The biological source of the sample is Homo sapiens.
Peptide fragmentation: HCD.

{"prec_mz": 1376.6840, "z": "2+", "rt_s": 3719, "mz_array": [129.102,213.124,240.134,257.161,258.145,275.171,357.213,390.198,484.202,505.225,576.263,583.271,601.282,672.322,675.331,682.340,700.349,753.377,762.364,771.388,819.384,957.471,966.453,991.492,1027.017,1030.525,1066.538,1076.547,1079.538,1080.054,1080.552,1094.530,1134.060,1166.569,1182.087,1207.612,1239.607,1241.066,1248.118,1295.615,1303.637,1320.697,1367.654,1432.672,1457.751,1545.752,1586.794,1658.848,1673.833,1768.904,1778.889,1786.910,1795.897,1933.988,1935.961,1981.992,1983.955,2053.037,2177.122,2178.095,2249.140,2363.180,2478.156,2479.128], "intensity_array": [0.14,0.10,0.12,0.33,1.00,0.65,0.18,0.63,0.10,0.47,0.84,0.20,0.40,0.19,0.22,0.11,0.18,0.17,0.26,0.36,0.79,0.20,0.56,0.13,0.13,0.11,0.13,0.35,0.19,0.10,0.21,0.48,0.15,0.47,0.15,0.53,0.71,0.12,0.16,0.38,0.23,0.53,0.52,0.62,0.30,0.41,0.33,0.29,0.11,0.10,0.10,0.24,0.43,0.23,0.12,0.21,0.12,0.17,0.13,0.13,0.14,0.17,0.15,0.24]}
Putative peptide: SAVVEDVAWHLLHESLFGSVADDQK
Confidence: high, 99%
Elemental formula: C123H186N32O40; Theoretical neutral mass: 2751.3504 Da; Mass error: +1.1 ppm; Explained intensity: 90%; Backbone bonds with an ion: 22 of 24; Protein: Histone-binding protein RBBP7 (RBBP7, Q16576); Protein positions: 226-250; Neutral mass: 2751.353 Da; Residues whose order the peaks leave open: S1-V3
Interpreted peaks:
- 129.10: y1-H2O
- 240.13: b3-H2O
- 257.16: y2-H2O
- 258.15: b3
- 275.17: y2
- 357.21: b4
- 390.20: y3
- 505.23: y4
- 576.26: y5
- 583.27: b6-H2O
- 601.28: b6
- 675.33: y6
- 682.34: b7-H2O
- 700.35: b7
- 753.38: b8-H2O
- 762.36: y7
- 771.39: b8
- 819.38: y8
- 957.47: b9
- 966.45: y9
- 991.49: y17++
- 1027.02: y18++
- 1030.53: b19-H2O++
- 1066.54: a10
- 1076.55: y19++
- 1079.54: y10
- 1080.05: b20-H2O++
- 1080.55: b20-H2O++ isotope
- 1094.53: b10
- 1134.06: y20++
- 1166.57: y11
- 1182.09: b22++
- 1207.61: b11
- 1239.61: b23++
- 1248.12: y22++
- 1295.62: y12
- 1303.64: b24++
- 1320.70: b12
- 1432.67: y13
- 1457.75: b13
- 1545.75: y14
- 1586.79: b14
- 1658.85: y15
- 1673.83: b15
- 1768.90: b16-H2O
- 1778.89: y16-NH3
- 1786.91: b16
- 1795.90: y16
- 1933.99: b17
- 1981.99: y17
- 2053.04: y18
- 2177.12: b20
- 2363.18: b22